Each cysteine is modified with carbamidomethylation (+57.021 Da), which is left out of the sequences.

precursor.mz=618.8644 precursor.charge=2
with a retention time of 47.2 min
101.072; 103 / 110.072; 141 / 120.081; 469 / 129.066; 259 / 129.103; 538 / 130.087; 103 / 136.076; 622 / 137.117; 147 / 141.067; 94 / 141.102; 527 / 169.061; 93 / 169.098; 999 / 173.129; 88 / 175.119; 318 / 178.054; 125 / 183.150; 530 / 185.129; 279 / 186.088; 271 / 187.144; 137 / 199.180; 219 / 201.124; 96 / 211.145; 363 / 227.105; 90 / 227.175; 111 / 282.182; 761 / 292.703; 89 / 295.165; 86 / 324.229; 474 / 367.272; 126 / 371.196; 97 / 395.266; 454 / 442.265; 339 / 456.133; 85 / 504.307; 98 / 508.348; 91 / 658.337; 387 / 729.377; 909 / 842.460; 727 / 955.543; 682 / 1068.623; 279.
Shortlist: {"APILIATDVASR(+10.01)": "99%"}
Elemental formula: C48[13C]6H95N11[15N]4O17
Precursor error: +2.4 ppm
Peak annotations:
m/z 141.102: a2
m/z 169.098: b2
m/z 183.150: int(PI-CO)
m/z 185.129: y1
m/z 199.180: int(IL-CO)
m/z 211.145: int(PI)
m/z 227.175: int(IL)
m/z 282.182: b3
m/z 324.229: int(PIL)
m/z 367.272: a4
m/z 395.266: b4
m/z 442.265: y4
m/z 508.348: b5
m/z 658.337: y6
m/z 729.377: y7
m/z 842.460: y8
m/z 955.543: y9
m/z 1068.623: y10

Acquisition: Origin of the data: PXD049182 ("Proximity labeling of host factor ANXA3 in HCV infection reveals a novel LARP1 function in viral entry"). Sample conditions: organism: Homo sapiens; hepatitis C virus; strain: Huh7.5; material: cell lysate streptavidin pull-down; extract: biotinylated proteins, streptavidin enrichment, in-gel trypsin digest. Digestion of the proteins employed trypsin. Instrument: Q Exactive; fragmentation: HCD.